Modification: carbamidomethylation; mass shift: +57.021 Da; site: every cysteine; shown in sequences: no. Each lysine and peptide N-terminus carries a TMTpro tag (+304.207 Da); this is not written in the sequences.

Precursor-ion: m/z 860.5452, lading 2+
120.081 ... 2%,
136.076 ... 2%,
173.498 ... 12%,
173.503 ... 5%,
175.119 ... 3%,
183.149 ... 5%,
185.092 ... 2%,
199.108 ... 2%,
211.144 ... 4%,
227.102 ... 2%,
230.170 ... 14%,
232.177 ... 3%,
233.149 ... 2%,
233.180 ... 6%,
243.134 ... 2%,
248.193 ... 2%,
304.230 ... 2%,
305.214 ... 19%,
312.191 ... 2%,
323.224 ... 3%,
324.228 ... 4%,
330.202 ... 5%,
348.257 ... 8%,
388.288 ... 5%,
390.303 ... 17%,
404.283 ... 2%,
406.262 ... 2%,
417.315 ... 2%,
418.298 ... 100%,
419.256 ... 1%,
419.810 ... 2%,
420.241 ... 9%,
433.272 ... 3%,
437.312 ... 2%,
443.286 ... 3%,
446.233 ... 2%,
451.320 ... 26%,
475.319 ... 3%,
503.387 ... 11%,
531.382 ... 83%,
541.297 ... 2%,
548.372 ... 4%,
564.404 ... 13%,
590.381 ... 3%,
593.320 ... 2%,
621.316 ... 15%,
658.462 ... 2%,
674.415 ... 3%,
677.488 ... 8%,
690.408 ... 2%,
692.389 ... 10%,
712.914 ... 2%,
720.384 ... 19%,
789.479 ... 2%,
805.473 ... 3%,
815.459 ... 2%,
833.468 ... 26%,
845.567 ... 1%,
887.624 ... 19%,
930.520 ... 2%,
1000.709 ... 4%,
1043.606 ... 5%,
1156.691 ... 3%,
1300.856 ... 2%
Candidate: DSNVLPIIIK
Estimated probability: 0.99
Mods: only the fixed ones
Elemental formula: C67[13C]14H140N14[15N]4O21
Calculated mass: 1719.0792 Da
Precursor mass error: -1.9 ppm
Bonds covered: 8 of 9
Species: Rattus norvegicus
Measured neutral mass: 1719.076 Da
Assignments:
451.320	y1
564.404	y2
677.488	y3
887.624	y5
1000.709	y6
1300.856	y9
420.241	b1
621.316	b3
720.384	b4
833.468	b5
930.520	b6
1043.606	b7
1156.691	b8
815.459	b5-H2O
593.320	a3
692.389	a4
805.473	a5
324.228	int. LPI
437.312	int. LPII
305.214	tag ion

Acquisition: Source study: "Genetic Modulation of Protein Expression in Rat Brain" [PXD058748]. Material from Rattus norvegicus was analysed. The sample: material: whole brain. Cleavage enzyme: trypsin. Fragmentation by HCD; spectra measured on Orbitrap Fusion.